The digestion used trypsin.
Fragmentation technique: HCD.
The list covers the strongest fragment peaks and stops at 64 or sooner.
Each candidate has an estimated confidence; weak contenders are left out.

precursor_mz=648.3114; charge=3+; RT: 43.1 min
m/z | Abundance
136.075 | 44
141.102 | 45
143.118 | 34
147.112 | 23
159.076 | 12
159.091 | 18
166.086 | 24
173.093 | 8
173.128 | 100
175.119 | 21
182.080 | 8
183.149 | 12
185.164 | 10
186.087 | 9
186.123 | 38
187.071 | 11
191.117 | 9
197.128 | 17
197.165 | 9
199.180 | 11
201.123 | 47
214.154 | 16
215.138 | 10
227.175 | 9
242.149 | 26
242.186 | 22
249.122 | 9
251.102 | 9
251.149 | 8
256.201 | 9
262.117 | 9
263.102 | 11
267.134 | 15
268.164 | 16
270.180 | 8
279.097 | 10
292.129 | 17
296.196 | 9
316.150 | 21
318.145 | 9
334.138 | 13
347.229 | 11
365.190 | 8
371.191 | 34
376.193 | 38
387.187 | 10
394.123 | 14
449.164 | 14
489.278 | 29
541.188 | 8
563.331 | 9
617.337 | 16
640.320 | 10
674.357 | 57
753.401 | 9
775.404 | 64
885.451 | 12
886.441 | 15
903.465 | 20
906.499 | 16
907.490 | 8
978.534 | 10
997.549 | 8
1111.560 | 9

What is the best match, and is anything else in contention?
TVDAFDYDLQTGQISNR, probability 99%

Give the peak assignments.
136.075: imm. Y
159.076: TG internal
173.128: a2
175.119: y1
186.087: GQ internal
187.071: DA internal
201.123: b2
214.154: LQ-CO internal
242.149: LQ internal
251.102: DY-CO internal
263.102: FD internal
279.097: DY internal
316.150: b3
334.138: DAF internal
376.193: y3
387.187: b4
394.123: DYD internal
449.164: DAFD internal
489.278: y4
617.337: y5
674.357: y6
775.404: y7
885.451: y8-H2O
886.441: y8-NH3
903.465: y8